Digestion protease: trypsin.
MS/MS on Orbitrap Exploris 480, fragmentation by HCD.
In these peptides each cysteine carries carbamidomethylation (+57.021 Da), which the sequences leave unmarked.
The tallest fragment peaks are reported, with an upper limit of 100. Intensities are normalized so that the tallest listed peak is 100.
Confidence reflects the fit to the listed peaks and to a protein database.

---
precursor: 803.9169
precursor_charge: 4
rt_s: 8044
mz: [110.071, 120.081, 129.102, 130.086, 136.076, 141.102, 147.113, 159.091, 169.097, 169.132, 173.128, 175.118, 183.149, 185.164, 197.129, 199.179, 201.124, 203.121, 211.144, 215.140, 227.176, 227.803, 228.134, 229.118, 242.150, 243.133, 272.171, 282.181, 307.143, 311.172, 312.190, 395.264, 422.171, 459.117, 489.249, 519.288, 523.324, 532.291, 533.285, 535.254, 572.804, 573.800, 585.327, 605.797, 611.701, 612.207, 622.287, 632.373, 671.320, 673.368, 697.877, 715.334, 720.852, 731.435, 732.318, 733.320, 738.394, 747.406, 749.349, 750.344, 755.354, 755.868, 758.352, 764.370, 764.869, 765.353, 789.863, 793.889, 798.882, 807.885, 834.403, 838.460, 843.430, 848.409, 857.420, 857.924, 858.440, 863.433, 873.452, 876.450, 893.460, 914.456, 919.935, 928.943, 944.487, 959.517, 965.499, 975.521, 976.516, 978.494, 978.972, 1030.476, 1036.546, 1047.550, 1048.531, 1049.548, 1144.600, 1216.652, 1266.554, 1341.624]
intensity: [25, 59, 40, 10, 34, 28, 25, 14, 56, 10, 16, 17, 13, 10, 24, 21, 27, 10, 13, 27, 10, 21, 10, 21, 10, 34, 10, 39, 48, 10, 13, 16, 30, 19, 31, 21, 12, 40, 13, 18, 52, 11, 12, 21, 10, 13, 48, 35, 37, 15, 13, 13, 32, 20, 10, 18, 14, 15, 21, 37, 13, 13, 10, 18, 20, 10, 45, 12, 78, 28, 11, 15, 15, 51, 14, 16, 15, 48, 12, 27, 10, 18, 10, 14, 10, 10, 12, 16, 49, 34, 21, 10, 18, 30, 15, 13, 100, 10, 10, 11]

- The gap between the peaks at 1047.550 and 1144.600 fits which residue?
  The gap comes to 97.050. The residue that fits is proline (P), residue mass 97.053.

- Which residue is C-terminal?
  Lysine, K.

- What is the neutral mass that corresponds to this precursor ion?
  Result 3211.638 Da; calc: (m/z − 1.00728) × 4.

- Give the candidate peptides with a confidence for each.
  VPLTSSPMPHYMVSSVLELPALLQSIDCK [99%]

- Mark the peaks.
  147.113 -> y1, 307.143 -> y2, 422.171 -> y3, 535.254 -> y4, 622.287 -> y5, 750.344 -> y6, 863.433 -> y7, 976.516 -> y8, 1047.550 -> y9, 1144.600 -> y10, 572.804 -> y10^2+, 197.129 -> b2, 585.327 -> b6, 605.797 -> b11^2+, 1341.624 -> b12, 671.320 -> b12^2+, 720.852 -> b13^2+, 764.370 -> b14^2+, 807.885 -> b15^2+, 857.420 -> b16^2+, 978.494 -> b18^2+, 129.102 -> y1-H2O, 130.086 -> y1-NH3, 733.320 -> y6-NH3, 798.882 -> b15-H2O^2+, 848.409 -> b16-H2O^2+, 169.132 -> a2, 141.102 -> internal-PA-CO, 169.097 -> internal-PA, 173.128 -> internal-SI-CO, 183.149 -> internal-PL-CO, 199.179 -> internal-LL-CO, 201.124 -> internal-SI, 211.144 -> internal-PL, 215.140 -> internal-LT, 227.176 -> internal-LL, 229.118 -> internal-ID, 242.150 -> internal-LQ, 243.133 -> internal-LE, 282.181 -> internal-LPA, 312.190 -> internal-PLT, 395.264 -> internal-LPAL, 523.324 -> internal-PALLQ, 110.071 -> immonium H, 136.076 -> immonium Y, 764.869 -> b14^2+ isotope, 857.924 -> b16^2+ isotope